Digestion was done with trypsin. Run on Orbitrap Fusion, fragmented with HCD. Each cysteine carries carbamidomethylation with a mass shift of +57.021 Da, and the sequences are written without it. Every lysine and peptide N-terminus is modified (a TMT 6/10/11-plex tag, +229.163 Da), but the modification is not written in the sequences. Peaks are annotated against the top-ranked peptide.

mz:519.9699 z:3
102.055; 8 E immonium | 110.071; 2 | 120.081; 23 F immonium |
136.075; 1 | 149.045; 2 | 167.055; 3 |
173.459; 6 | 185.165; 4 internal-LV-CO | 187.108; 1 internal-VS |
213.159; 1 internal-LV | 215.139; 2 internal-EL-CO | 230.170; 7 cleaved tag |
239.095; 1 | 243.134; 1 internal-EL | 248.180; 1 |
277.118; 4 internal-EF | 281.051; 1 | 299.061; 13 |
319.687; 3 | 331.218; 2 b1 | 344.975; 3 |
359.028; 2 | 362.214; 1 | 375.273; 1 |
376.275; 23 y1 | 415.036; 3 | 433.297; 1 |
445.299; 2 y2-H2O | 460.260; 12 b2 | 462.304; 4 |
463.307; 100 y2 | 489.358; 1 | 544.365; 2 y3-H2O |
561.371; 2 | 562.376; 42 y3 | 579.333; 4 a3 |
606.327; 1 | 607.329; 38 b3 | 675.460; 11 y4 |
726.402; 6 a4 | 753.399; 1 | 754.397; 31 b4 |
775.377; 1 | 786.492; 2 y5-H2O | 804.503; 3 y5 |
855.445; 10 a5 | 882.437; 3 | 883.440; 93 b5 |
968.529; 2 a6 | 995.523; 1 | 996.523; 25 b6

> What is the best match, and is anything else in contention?
TEFFELVSK (confidence 99%)